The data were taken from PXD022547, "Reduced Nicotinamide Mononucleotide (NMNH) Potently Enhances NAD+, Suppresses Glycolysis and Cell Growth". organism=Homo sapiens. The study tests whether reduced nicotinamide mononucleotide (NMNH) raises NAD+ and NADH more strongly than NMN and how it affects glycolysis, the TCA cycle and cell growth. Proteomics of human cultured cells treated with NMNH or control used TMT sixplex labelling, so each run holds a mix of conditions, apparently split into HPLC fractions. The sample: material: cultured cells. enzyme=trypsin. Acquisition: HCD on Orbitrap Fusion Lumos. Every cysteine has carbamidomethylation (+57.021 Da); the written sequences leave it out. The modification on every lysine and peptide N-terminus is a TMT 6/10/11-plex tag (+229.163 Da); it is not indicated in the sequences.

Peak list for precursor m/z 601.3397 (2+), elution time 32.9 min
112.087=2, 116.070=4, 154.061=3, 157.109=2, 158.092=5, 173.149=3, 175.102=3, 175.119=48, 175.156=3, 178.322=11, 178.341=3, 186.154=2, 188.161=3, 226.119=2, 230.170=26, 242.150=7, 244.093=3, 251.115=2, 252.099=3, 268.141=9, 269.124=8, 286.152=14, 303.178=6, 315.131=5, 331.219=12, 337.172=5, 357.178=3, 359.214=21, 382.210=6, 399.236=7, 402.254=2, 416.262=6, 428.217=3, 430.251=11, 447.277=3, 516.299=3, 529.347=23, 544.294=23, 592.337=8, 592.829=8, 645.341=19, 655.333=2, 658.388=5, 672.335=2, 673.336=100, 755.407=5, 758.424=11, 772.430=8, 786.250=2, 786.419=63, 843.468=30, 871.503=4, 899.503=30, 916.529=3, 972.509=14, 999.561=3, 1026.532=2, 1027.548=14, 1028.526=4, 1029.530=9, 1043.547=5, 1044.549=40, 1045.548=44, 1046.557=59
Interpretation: EANEILQR
ID confidence: 99%
Mods: only the fixed ones; Calculated monoisotopic mass: 1200.6665 Da; Precursor mass error: -1.4 ppm; Explained intensity: 65%; Backbone bonds with an ion: 7 of 7; Measured neutral mass: 1200.665 Da; Order not fixed by the main ion series: none
Assignments: 112.087 immonium R-NH3; 157.109 y1-H2O; 158.092 y1-NH3; 175.119 y1; 230.170 whole tag; 242.150 int. LQ; 244.093 int. NE; 286.152 y2-NH3; 303.178 y2; 315.131 int. ANE; 331.219 a1; 357.178 int. NEI; 359.214 b1; 399.236 y3-NH3; 402.254 a2; 416.262 y3; 428.217 int. ANEI; 430.251 b2; 516.299 a3; 529.347 y4; 544.294 b3; 592.337 precursor-H2O++; 592.829 precursor-NH3++; 645.341 a4; 658.388 y5; 673.336 b4; 755.407 y6-NH3; 758.424 a5; 772.430 y6; 786.419 b5; 843.468 y7; 899.503 b6